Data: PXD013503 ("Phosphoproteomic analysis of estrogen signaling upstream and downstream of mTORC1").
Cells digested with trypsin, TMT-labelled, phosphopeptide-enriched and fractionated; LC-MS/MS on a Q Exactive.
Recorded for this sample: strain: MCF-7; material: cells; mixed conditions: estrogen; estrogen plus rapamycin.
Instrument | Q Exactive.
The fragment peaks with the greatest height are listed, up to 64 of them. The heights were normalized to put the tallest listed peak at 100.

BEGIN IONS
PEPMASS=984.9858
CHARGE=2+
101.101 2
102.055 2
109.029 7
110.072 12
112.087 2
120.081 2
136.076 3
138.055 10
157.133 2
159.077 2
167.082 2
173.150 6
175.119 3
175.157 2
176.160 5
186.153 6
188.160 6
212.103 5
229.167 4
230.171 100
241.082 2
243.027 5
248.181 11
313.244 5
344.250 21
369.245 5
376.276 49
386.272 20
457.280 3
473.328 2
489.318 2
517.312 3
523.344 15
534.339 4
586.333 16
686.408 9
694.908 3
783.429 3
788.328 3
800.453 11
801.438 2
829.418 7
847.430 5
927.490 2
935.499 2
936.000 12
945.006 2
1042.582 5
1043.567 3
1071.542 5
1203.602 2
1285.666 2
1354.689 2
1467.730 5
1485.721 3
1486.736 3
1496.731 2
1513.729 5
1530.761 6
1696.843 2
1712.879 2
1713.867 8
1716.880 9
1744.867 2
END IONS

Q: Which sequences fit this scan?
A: (+229.16)-RMS(+79.97)NELENYFK(+229.16)
Reliability: 0.99

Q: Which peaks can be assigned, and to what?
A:
* 230.171 = intact tag
* 376.276 = y1+
* 386.272 = b1+
* 523.344 = y2+
* 936.000 = parent-H3PO4++
* 800.453 = y4+
* 686.408 = y3+
* 829.418 = b5-H3PO4+
* 1042.582 = y6+
* 1071.542 = b7-H3PO4+
* 136.076 = immonium Y
* 783.429 = y4-NH3+
* 517.312 = b2+
* 1486.736 = y10-H3PO4+ M+1
* 1485.721 = y10-H3PO4+
* 1354.689 = y9-H3PO4+
* 120.081 = immonium F
* 102.055 = immonium E
* 1285.666 = y8+
* 489.318 = a2+
* 112.087 = immonium R-NH3